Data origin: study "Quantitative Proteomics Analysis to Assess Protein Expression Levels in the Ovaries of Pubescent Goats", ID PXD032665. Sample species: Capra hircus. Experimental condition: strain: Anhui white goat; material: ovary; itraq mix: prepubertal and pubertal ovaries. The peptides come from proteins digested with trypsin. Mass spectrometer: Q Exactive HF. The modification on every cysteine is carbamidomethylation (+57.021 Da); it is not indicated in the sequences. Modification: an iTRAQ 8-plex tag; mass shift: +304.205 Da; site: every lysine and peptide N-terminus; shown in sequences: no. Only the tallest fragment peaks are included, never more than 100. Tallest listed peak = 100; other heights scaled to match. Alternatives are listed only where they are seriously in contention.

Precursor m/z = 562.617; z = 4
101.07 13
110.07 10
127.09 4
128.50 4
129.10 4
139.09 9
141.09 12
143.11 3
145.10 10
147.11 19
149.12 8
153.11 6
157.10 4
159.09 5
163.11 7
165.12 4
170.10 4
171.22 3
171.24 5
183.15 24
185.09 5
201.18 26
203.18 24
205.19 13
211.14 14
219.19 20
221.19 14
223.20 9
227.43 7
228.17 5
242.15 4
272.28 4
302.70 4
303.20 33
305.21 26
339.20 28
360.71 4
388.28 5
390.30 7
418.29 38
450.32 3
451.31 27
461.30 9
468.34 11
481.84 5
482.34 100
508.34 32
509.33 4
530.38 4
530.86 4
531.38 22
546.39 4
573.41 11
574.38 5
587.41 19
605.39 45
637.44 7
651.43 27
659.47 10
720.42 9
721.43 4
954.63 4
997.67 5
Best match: ILKPIQLIDPGK
Reliability: secure, 99%
Modifications: only the fixed ones; Elemental formula: C84[13C]21H183N24[15N]3O25; Theoretical neutral mass: 2246.4494 Da; Intensity explained: 55%; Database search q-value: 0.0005; From protein: RNA 3'-terminal phosphate cyclase-like protein (RCL1, A0A8C2S5F2); Location: 176-187; Organism: Capra hircus; Precursor neutral mass: 2246.439 Da; Residues whose order the peaks leave open: none
Fragment ions:
- y1, 451.31
- y2, 508.34
- y3, 605.39
- y3^2, 303.20
- y4, 720.42
- y4^2, 360.71
- b1, 418.29
- b2, 531.38
- b3^2, 482.34
- b4^2, 530.86
- b5^2, 587.41
- b6^2, 651.43
- a1, 390.30
- internal-PI-CO, 183.15
- internal-PI, 211.14
- internal-IQ, 242.15
- internal-LK, 546.39
- imm(Q), 101.07
- intact tag, 305.21